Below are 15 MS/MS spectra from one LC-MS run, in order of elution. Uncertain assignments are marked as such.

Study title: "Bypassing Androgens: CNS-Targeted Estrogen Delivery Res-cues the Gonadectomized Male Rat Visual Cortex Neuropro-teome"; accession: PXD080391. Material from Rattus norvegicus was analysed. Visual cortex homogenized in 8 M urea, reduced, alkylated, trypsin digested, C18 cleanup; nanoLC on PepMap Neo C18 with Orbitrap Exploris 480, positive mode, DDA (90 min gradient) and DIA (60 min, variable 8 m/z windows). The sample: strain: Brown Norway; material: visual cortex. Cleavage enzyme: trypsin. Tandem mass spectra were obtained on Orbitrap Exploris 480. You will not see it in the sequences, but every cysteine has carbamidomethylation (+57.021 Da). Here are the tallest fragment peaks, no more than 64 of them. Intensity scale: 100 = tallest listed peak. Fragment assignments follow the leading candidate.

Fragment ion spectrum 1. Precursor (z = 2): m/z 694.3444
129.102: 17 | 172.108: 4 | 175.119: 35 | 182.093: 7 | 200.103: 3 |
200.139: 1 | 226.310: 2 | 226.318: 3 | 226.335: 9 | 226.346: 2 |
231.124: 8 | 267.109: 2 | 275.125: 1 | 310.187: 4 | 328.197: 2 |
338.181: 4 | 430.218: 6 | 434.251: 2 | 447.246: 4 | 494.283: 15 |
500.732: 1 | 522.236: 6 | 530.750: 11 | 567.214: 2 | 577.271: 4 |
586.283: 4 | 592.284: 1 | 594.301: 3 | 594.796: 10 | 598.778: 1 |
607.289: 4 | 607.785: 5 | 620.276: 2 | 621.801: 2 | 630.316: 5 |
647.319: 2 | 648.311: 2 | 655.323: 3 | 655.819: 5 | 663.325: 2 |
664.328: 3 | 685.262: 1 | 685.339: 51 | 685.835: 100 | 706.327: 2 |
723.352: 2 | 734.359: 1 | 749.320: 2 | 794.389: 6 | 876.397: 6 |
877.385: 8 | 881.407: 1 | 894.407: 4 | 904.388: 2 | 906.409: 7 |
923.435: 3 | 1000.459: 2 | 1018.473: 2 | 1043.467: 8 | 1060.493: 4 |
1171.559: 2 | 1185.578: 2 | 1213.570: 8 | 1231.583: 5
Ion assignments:
175.119 → y1
494.283 → y3
723.352 → y5
794.389 → y6
923.435 → y7
1060.493 → y8
530.750 → y8(2+)
594.796 → y9(2+)
630.316 → y10(2+)
200.103 → b2
328.197 → b3
594.301 → b5
894.407 → b8
1213.570 → b10
607.289 → b10(2+)
592.284 → y4-NH3
706.327 → y5-NH3
906.409 → y7-NH3
1043.467 → y8-NH3
522.236 → y8-NH3(2+)
1171.559 → y9-NH3
586.283 → y9-NH3(2+)
621.801 → y10-NH3(2+)
182.093 → b2-H2O
310.187 → b3-H2O
447.246 → b4-H2O
577.271 → b5-NH3
648.311 → b6-NH3
876.397 → b8-H2O
877.385 → b8-NH3
598.778 → b10-NH3(2+)
172.108 → a2
1185.578 → a10
685.339 → p-H2O(2+)
685.835 → p-NH3(2+)
200.139 → internal AK
267.109 → internal HE
607.785 → b10(2+) M+1
Ranking:
- QAKHEANDYRR, near certain, 99%
Share of listed intensity explained: 79% | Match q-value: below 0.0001

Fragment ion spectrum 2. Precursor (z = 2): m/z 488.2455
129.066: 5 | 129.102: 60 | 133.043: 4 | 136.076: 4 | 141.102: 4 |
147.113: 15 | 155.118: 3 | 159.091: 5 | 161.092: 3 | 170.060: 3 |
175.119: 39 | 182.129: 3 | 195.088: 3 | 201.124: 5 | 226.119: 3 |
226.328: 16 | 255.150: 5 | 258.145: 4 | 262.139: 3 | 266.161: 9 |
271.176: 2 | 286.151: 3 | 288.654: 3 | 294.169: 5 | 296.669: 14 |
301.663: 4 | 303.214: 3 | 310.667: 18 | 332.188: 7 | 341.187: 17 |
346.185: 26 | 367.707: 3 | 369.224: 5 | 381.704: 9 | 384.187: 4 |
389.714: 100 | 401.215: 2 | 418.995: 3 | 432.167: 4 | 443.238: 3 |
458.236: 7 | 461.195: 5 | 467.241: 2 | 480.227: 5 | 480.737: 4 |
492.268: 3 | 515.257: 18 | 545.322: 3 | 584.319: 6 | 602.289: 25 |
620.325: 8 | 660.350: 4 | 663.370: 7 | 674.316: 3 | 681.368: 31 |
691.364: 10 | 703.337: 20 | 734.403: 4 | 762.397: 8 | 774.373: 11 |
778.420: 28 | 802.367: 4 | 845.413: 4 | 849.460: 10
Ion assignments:
175.119 → y1
432.167 → b3
286.151 → y2-NH3
133.043 → a1
Ranking:
- CRDGLAQR, likely, 65%

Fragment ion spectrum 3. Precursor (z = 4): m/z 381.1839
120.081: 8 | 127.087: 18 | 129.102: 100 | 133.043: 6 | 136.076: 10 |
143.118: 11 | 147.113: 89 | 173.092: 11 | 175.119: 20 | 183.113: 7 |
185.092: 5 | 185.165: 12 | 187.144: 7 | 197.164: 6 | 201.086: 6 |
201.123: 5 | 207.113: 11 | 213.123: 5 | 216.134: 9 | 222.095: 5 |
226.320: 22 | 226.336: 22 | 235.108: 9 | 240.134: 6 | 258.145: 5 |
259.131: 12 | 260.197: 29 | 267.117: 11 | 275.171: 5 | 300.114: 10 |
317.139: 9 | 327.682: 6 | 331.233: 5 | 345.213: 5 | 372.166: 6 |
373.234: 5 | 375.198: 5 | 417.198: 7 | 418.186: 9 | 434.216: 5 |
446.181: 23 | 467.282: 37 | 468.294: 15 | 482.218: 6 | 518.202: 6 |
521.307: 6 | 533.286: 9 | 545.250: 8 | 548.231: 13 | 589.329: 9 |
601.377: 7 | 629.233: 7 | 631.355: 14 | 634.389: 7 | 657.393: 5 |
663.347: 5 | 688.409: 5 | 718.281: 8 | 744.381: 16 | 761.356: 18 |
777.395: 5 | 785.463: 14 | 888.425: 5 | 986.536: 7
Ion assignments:
147.113 → y1
260.197 → y2
663.347 → y5
777.395 → y6
317.139 → b2
446.181 → b3
545.250 → b4
129.102 → y1-H2O
888.425 → y7-H2O
300.114 → b2-NH3
133.043 → a1
418.186 → a3
761.356 → p(2+)
518.202 → internal NCKD
Ranking:
- CREVAENCKDIK, near certain, 99%
Share of listed intensity explained: 40% | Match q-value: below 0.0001

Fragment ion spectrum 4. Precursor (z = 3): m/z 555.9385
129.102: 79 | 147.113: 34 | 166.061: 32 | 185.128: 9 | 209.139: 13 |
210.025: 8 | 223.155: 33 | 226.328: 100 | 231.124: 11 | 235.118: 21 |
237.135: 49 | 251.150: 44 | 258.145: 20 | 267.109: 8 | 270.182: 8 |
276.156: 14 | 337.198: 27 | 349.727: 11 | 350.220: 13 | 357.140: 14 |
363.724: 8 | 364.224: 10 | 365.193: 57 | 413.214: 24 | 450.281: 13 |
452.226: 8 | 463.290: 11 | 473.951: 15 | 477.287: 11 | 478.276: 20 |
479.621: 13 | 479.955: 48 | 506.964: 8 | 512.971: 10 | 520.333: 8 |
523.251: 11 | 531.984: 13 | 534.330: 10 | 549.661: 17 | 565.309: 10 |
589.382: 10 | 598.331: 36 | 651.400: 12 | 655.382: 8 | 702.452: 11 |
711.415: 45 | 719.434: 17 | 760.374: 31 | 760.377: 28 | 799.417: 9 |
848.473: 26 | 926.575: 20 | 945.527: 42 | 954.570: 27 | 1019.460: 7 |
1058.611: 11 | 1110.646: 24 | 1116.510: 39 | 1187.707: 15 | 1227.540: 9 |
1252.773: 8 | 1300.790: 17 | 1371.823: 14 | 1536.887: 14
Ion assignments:
147.113 → y1
760.377 → y6
1019.460 → y9
1116.510 → y10
237.135 → b2
350.220 → b3
129.102 → y1-H2O
1227.540 → y11-H2O
209.139 → a2
Ranking:
- VHLAEPSGDPARECK, very likely, 90%
Share of listed intensity explained: 20% | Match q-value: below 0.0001
Further peaks fit a co-eluting peptide: AGVHIKLPHLGKHEK (3+, m/z 555.33): y2 276.156, b4 365.193, y3 413.214, b5 478.276, y5 598.331, y6 711.415, y7 848.473, y8 945.527, y9 1058.611

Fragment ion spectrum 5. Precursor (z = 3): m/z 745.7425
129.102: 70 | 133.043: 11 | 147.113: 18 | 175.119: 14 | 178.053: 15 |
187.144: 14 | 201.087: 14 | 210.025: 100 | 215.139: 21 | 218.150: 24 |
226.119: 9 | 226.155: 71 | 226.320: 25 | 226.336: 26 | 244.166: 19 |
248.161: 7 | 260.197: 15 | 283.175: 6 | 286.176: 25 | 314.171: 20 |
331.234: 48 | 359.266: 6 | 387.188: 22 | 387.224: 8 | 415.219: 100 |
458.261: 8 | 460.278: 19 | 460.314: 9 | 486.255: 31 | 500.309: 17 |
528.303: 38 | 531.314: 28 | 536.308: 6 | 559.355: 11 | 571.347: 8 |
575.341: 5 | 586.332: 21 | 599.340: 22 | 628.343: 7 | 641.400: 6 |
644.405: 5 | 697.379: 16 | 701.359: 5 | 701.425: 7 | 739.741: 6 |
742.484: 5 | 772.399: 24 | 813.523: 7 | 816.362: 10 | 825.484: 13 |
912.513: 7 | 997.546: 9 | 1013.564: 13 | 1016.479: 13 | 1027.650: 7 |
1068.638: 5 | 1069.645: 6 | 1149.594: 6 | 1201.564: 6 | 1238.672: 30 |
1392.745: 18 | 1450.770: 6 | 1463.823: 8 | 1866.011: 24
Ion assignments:
147.113 → y1
248.161 → y2
641.400 → y6
825.484 → y8
912.513 → y9
1013.564 → y10
1238.672 → y12
1463.823 → y14
1866.011 → y18
701.359 → b7
772.399 → b8
997.546 → b10
129.102 → y1-H2O
739.741 → p-H2O(3+)
Ranking:
- SGPKPFSAPKPQTSPSPKPATK, very likely, 90%
Share of listed intensity explained: 20% | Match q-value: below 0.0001

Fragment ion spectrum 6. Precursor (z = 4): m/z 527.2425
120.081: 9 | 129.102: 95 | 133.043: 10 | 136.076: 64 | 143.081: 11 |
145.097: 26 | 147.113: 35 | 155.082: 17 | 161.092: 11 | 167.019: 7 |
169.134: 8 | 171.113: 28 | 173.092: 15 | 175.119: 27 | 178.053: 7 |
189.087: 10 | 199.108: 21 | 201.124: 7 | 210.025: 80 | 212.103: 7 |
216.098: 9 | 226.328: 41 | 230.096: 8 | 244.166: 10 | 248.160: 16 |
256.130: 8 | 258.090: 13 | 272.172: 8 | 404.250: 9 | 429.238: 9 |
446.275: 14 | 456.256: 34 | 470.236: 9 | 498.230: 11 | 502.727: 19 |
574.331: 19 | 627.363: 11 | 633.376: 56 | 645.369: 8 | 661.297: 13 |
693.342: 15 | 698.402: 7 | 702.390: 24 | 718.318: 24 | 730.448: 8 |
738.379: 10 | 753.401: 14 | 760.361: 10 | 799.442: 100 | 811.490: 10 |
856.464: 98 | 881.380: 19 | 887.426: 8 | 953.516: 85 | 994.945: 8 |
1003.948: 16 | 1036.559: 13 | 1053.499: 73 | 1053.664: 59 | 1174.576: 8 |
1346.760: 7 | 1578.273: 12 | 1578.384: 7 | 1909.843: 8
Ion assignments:
147.113 → y1
248.160 → y2
404.250 → y4
693.342 → y7
1174.576 → y12
1909.843 → y18
1003.948 → y19(2+)
129.102 → y1-H2O
994.945 → y19-H2O(2+)
169.134 → a2
133.043 → imm. C(cam)
136.076 → imm. Y
Ranking:
- VPCSTSYHSSGLHSSDGVTK, very likely, 90%
Share of listed intensity explained: 20% | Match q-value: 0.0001
Further peaks fit a co-eluting peptide: TPGPGAQSALR (2+, m/z 527.79): y1 175.119, b2 199.108, b3 256.130, y4 446.275, y5 574.331, y6 645.369, y7 702.390, y8 799.442, y9 856.464, y10 953.516

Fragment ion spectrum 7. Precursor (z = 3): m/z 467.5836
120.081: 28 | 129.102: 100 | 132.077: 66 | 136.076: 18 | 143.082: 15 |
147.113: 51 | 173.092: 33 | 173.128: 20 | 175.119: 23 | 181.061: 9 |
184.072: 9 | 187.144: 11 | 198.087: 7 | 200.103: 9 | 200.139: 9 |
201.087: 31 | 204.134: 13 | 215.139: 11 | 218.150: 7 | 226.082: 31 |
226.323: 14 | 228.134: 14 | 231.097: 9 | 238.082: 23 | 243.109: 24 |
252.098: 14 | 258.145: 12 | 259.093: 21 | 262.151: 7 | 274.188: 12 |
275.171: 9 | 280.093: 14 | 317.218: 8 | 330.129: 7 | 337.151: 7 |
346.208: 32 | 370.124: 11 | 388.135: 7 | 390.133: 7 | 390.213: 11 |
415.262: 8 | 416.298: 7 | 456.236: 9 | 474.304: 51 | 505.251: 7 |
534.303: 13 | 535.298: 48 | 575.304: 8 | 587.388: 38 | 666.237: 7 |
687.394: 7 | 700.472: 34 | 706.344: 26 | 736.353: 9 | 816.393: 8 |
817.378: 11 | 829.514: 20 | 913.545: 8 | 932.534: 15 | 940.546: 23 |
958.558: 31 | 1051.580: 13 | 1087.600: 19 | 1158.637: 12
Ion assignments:
147.113 → y1
275.171 → y2
346.208 → y3
474.304 → y4
587.388 → y5
700.472 → y6
829.514 → y7
415.262 → y7(2+)
958.558 → y8
1087.600 → y9
1158.637 → y10
243.109 → b2
129.102 → y1-H2O
258.145 → y2-NH3
940.546 → y8-H2O
535.298 → y9-H2O(2+)
226.082 → b2-NH3
330.129 → internal AEE
370.124 → internal EEE-H2O
388.135 → internal EEE
Ranking:
- NQAEEELIKAQK, near certain, 99%
Share of listed intensity explained: 47% | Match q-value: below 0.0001

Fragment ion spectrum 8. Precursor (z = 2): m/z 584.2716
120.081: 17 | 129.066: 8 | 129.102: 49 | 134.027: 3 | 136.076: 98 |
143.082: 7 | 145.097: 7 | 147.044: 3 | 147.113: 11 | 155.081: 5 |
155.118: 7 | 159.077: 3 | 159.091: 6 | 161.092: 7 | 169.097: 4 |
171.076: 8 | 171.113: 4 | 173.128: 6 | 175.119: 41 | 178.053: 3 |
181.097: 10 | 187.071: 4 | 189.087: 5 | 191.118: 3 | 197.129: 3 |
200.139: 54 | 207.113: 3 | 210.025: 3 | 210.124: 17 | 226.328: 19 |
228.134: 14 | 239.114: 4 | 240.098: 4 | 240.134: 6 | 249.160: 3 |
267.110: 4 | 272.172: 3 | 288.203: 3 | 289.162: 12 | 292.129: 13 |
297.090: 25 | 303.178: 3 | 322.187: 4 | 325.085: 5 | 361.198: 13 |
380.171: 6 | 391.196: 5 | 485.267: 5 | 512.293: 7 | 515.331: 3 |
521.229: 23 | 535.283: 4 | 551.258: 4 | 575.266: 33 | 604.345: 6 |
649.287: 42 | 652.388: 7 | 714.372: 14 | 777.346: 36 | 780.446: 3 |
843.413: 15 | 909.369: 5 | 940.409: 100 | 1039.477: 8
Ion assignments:
175.119 → y1
361.198 → y2
521.229 → y3
649.287 → y4
777.346 → y5
940.409 → y6
1039.477 → y7
228.134 → b2
391.196 → b3
210.124 → b2-H2O
200.139 → a2
575.266 → p-H2O(2+)
292.129 → internal YQ
136.076 → imm. Y
159.091 → imm. W
Ranking:
- QVYQQCWR, near certain, 99%
Share of listed intensity explained: 58% | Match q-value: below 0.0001

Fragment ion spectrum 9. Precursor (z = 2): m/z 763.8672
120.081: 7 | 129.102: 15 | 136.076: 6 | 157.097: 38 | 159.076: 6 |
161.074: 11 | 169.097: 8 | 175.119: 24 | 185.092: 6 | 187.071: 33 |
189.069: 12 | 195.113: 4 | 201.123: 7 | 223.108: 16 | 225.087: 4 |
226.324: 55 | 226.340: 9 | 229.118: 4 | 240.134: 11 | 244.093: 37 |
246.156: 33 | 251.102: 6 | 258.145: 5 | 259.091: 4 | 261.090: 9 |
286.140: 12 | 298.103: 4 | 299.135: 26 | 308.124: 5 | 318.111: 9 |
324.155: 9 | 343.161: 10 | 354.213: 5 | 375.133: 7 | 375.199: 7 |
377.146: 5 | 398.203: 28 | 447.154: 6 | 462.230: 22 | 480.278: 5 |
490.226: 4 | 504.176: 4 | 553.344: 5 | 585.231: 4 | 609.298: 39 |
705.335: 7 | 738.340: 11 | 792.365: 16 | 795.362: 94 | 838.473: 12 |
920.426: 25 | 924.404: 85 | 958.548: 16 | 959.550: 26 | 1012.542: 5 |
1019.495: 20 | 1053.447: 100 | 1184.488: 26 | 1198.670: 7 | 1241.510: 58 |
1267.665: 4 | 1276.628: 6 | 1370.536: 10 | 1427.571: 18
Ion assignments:
175.119 → y1
705.335 → y6
792.365 → y7
920.426 → y8
1019.495 → y9
1276.628 → y12
251.102 → b2
308.124 → b3
354.213 → y3-NH3
377.146 → b4-H2O
490.226 → b5-H2O
223.108 → a2
136.076 → imm. Y
Ranking:
- SYGSLVQSSCSPVR, very likely, 90%
Share of listed intensity explained: 13% | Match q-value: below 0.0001

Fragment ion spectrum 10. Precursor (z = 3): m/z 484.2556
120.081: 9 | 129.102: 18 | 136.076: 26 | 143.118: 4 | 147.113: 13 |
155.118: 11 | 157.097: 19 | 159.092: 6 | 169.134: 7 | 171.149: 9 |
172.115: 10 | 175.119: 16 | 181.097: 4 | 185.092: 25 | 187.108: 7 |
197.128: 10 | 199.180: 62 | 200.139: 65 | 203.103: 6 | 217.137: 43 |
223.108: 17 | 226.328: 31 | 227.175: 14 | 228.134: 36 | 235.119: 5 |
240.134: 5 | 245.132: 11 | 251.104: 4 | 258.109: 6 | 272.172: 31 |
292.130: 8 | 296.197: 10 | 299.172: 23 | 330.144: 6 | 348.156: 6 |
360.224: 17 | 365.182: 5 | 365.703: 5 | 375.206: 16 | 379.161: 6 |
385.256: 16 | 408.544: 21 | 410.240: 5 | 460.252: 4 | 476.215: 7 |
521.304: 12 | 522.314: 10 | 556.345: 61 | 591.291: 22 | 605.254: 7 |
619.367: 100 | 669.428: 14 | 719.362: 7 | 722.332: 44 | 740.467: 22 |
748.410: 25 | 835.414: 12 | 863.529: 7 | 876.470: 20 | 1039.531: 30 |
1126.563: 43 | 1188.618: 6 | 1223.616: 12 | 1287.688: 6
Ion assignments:
147.113 → y1
375.206 → y3
129.102 → y1-H2O
1188.618 → y10-CH4SO
1287.688 → y11-CH4SO
171.149 → a2
120.081 → imm. F
Ranking:
- VVM[Oxidation]RVDFNVPMK, toss-up, 60%
Further peaks fit a co-eluting peptide: ILPSYQEPHLPR (3+, m/z 483.93): y1 175.119, b2 227.175, y2 272.172, y3 385.256, y4 522.314, y5 619.367, y6 748.410, y7 876.470, y8 1039.531, y9 1126.563, y10 1223.616

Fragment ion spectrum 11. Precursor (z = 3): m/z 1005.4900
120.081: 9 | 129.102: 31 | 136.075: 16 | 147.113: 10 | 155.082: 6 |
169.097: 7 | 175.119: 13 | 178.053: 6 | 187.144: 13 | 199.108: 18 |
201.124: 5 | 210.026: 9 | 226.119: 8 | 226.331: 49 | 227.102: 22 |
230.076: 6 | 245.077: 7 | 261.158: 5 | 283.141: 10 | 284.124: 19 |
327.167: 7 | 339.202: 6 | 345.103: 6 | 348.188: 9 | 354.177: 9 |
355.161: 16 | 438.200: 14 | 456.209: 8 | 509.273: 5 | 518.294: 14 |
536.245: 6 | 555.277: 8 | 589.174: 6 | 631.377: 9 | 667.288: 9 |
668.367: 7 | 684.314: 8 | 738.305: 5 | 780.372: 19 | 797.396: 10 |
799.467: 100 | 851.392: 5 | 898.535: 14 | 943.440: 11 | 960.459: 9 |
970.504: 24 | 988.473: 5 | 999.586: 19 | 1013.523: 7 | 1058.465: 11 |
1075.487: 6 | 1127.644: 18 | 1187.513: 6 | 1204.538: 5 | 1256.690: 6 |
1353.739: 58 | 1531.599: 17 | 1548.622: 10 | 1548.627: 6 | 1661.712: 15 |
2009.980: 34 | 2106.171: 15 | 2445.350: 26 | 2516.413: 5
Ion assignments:
147.113 → y1
261.158 → y2
348.188 → y3
518.294 → y5
631.377 → y6
799.467 → y8
898.535 → y9
999.586 → y10
1127.644 → y12
1256.690 → y13
1353.739 → y14
684.314 → b6
797.396 → b7
960.459 → b8
1075.487 → b9
1204.538 → b10
1548.627 → b13
1661.712 → b14
129.102 → y1-H2O
668.367 → y14-H2O(2+)
536.245 → b5-NH3
667.288 → b6-NH3
780.372 → b7-NH3
943.440 → b8-NH3
1058.465 → b9-NH3
1187.513 → b10-NH3
1531.599 → b13-NH3
169.097 → internal PA
199.108 → internal PE-CO
201.124 → internal SL
227.102 → internal PE
230.076 → internal DN
245.077 → internal DE
284.124 → internal PEG
339.202 → internal PALG
345.103 → internal DND
355.161 → internal PEGA
456.209 → internal PEGAT
555.277 → internal PEGATV
136.075 → imm. Y
Ranking:
- QSLSHMLYDEDNDLPEGATVPALGLSNK, near certain, 99%
Share of listed intensity explained: 66% | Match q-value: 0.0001

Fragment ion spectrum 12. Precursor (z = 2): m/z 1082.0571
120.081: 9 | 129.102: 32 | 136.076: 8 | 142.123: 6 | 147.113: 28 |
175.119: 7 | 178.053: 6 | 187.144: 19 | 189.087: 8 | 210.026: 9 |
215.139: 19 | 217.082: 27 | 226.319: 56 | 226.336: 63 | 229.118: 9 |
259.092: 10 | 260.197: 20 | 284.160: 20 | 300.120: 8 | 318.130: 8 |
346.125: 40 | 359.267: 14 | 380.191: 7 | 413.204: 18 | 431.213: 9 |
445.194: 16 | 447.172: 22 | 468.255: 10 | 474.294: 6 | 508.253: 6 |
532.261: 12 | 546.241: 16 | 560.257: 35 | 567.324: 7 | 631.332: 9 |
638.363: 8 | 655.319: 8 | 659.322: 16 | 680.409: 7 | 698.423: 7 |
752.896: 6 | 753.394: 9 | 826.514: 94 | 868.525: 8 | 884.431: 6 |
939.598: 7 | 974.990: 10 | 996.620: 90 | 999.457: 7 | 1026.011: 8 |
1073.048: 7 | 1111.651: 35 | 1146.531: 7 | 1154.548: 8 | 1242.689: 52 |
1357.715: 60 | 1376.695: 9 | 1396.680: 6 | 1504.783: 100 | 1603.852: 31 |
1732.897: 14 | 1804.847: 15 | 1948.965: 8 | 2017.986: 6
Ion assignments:
147.113 → y1
260.197 → y2
359.267 → y3
474.294 → y4
826.514 → y7
939.598 → y8
996.620 → y9
1111.651 → y10
1242.689 → y11
1357.715 → y12
1504.783 → y13
752.896 → y13(2+)
1603.852 → y14
1732.897 → y15
1948.965 → y17
974.990 → y17(2+)
215.139 → b2
431.213 → b4
560.257 → b5
659.322 → b6
1804.847 → b16
129.102 → y1-H2O
284.160 → b3-H2O
413.204 → b4-H2O
187.144 → a2
532.261 → a5
631.332 → a6
1073.048 → p-H2O(2+)
189.087 → internal TS
217.082 → internal SE
229.118 → internal EV
259.092 → internal EE
300.120 → internal TSE-H2O
318.130 → internal TSE
346.125 → internal SEE
445.194 → internal SEEV
447.172 → internal TSEE
468.255 → internal PRVD
567.324 → internal PRVDV
680.409 → internal PRVDVL
120.081 → imm. F
753.394 → y13(2+) M+1
Ranking:
- LTSEEVFDMDGIPRVDVLK, near certain, 99%
Share of listed intensity explained: 78% | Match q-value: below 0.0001

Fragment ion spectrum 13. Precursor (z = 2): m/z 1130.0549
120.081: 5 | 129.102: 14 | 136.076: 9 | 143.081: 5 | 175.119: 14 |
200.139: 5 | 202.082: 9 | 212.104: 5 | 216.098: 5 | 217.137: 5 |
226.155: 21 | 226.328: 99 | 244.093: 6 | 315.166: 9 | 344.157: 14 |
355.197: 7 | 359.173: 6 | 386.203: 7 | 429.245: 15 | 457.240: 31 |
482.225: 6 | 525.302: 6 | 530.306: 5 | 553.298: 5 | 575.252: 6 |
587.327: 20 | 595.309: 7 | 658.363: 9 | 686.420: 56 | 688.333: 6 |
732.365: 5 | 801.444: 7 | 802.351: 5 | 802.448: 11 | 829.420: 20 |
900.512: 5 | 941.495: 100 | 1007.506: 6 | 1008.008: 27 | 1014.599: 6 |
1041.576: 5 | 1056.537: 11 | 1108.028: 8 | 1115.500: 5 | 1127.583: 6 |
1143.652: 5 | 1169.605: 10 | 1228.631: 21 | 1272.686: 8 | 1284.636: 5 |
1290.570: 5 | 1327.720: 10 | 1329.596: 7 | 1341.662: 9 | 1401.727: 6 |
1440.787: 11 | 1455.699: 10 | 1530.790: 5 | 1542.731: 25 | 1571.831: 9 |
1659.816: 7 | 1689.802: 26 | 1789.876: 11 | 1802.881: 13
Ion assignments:
175.119 → y1
530.306 → y5
587.327 → y6
658.363 → y7
941.495 → y9
1169.605 → y11
1284.636 → y12
1341.662 → y13
1455.699 → y14
1542.731 → y15
1689.802 → y16
1802.881 → y17
143.081 → b2
344.157 → b4
457.240 → b5
212.104 → b3-H2O
553.298 → b6-NH3
429.245 → a5
315.166 → internal SNI
386.203 → internal ASNI
120.081 → imm. F
Ranking:
- AASNIIFSNGDLDPWAGGGIQR, very likely, 90%
Share of listed intensity explained: 40% | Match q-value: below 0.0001
Further peaks fit a co-eluting peptide: LMNESLMLVTALNPHIGYDK (2+, m/z 1130.08): b3 359.173, y4 482.225, b5 575.252, y5 595.309, b6 688.333, y6 732.365, y7 829.420, y10 1127.583, y11 1228.631, y13 1440.787, y14 1571.831

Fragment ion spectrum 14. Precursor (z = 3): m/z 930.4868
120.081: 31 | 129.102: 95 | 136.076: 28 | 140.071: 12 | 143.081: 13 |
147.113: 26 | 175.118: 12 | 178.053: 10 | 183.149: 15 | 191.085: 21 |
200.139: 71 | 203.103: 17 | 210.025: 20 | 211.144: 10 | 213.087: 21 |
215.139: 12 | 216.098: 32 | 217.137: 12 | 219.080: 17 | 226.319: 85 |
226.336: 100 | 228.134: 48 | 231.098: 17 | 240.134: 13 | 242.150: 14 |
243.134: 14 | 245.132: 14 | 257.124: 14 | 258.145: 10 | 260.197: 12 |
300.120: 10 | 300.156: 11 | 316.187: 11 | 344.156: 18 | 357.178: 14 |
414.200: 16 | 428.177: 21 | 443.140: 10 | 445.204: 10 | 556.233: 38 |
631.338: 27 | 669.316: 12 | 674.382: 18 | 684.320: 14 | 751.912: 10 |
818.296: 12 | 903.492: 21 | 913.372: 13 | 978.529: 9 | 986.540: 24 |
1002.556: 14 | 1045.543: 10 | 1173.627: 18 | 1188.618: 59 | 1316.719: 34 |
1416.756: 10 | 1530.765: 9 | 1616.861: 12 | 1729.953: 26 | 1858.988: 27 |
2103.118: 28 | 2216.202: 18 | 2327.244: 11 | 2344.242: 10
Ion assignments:
147.113 → y1
260.197 → y2
674.382 → y6
903.492 → y8
1002.556 → y9
1188.618 → y11
1316.719 → y12
751.912 → y14(2+)
1616.861 → y15
1729.953 → y16
1858.988 → y17
986.540 → y18(2+)
2103.118 → y19
2216.202 → y20
2344.242 → y21
231.098 → b2
129.102 → y1-H2O
2327.244 → y21-NH3
213.087 → b2-H2O
300.120 → b3-H2O
428.177 → b4-H2O
556.233 → b5-H2O
669.316 → b6-H2O
203.103 → a2
344.156 → internal SQQ
357.178 → internal ELN
445.204 → internal TSQQ
Ranking:
- ETSQQLMIELNSVKGEVTQAQNTLK, near certain, 99%
Share of listed intensity explained: 44% | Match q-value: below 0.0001

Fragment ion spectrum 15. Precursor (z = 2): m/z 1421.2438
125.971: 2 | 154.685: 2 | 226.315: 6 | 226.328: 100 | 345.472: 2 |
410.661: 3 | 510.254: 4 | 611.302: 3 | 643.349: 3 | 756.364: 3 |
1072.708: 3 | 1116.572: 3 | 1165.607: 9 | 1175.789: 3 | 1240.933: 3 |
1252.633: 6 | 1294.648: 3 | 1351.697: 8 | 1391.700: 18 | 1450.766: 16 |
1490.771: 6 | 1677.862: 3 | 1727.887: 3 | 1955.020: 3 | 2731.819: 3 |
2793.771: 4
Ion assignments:
510.254 → y4
611.302 → y5
1165.607 → y11
1294.648 → y12
1391.700 → y13
1490.771 → y14
1955.020 → y18
1252.633 → b13
1351.697 → b14
1450.766 → b15
756.364 → b9-H2O
Ranking:
- AALAGGTTMIIDHVVPEPGSSLLTSFEK, very likely, 90%
Share of listed intensity explained: 35% | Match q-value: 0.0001